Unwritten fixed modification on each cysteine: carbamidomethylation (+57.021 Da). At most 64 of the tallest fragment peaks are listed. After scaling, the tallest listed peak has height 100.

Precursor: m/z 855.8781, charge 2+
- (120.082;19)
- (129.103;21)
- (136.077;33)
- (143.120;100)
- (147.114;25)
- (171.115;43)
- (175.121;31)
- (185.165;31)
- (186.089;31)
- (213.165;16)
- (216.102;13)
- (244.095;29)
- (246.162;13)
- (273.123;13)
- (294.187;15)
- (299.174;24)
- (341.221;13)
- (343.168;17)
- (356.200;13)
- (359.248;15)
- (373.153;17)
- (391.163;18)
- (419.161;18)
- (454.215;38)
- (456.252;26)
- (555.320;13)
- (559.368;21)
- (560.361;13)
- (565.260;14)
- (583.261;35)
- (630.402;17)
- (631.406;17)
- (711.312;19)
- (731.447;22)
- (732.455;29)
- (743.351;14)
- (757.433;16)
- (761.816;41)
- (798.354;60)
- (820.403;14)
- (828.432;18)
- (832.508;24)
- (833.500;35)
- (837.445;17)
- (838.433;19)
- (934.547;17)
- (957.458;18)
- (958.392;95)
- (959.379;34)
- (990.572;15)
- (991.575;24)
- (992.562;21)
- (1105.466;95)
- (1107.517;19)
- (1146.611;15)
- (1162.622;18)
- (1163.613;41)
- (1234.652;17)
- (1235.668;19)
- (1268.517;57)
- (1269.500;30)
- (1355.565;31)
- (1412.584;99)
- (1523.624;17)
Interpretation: GIQGSYFCSQECFK
ID confidence: 0.99
Runners-up: none
Modifications: only the fixed ones; Precursor mass error: +13.9 ppm; Protein: Methionine aminopeptidase 1 (METAP1, P53582); Residues: 29-42; Organism: Homo sapiens; Order not fixed by the main ion series: G1-I2
What each peak is: y1 (147.11) | y2 (294.19) | y3 (454.22) | y4 (583.26) | y5 (711.31) | y6 (798.35) | y7 (958.39) | y8 (1105.47) | y9 (1268.52) | y10 (1355.57) | y11 (1412.58) | b2 (171.12) | b3 (299.17) | b4 (356.20) | y1-H2O (129.10) | y4-H2O (565.26) | y12-NH3 (1523.62) | y12-H2O 2+ (761.82) | a2 (143.12) | int. QG (186.09) | int. QGS (273.12) | F immonium (120.08) | Y immonium (136.08)

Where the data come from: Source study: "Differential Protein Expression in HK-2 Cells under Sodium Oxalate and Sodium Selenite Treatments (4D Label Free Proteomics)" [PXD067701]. This sample is of Homo sapiens origin. Peptides were generated by digestion with trypsin. Instrument: Q Exactive (fragmentation by HCD).